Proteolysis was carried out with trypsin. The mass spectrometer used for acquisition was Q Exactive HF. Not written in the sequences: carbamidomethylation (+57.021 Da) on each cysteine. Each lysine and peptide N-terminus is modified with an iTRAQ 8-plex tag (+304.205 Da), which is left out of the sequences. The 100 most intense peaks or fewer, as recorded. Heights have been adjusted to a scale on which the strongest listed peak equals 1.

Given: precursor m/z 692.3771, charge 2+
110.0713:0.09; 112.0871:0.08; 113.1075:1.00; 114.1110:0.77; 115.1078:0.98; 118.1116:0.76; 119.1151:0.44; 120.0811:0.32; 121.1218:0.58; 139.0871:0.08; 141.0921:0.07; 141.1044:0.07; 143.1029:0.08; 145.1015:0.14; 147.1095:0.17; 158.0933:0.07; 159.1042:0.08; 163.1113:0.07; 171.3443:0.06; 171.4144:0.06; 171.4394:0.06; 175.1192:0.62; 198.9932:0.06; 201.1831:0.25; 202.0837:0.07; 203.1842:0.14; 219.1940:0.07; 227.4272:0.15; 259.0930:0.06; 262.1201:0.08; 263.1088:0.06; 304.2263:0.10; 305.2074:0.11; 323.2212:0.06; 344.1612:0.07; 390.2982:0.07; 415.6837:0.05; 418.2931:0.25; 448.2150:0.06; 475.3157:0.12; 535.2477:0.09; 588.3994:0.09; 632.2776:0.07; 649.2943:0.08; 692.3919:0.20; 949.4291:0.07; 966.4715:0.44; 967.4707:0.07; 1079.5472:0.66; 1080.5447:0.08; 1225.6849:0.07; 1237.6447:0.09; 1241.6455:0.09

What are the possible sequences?
* IGLFNSSADR (confidence 0.99)

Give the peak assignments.
175.12: y1
448.22: y4
535.25: y5
649.29: y6
966.47: y9
418.29: b1
475.32: b2
588.40: b3
158.09: y1-NH3
344.16: y3-NH3
949.43: y9-NH3
390.30: a1
112.09: imm R-NH3
113.11: reporter
114.11: reporter
115.11: reporter
118.11: reporter
119.12: reporter
121.12: reporter
967.47: y9 iso1

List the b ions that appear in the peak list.
b1, b2 and b3.

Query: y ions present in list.
y1, y4, y5, y6 and y9.

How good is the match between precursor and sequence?
Calculated m/z 692.3803 implies an error of -4.6 ppm.